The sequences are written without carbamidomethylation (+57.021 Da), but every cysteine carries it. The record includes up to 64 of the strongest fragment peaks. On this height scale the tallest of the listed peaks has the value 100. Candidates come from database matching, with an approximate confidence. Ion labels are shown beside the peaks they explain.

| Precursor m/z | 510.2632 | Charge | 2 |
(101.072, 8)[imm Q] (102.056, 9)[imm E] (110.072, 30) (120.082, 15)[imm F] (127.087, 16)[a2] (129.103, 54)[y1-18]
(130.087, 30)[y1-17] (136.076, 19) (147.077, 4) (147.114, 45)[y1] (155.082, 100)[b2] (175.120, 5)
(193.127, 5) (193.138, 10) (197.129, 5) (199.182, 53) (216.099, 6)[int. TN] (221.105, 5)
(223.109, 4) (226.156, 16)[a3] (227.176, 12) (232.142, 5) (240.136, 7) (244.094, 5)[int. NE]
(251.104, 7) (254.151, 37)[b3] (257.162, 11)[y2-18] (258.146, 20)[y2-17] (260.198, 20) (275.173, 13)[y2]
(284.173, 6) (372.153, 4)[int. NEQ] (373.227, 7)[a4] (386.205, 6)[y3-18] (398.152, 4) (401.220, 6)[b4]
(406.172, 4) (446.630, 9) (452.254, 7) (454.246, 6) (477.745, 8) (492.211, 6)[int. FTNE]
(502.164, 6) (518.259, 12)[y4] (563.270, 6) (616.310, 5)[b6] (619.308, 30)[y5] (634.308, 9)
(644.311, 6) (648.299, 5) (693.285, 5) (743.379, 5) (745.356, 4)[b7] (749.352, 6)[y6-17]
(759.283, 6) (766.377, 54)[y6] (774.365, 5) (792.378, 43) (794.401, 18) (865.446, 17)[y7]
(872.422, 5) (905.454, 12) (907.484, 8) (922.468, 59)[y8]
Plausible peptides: {"PGVFTNEQK": 0.99}
Elemental formula: C45H70N12O15
Precursor error: +3.4 ppm
Bonds covered: 8 of 8
Protein match: Lactoperoxidase (LPO, P22079)
Position in protein: 650-658
Observed mass: 1018.512 Da
Stretches of unproven order: none

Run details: The sample was prepared from Homo sapiens. Sample conditions: material: saliva; clinical group: healthy. The spectra were recorded with HCD fragmentation.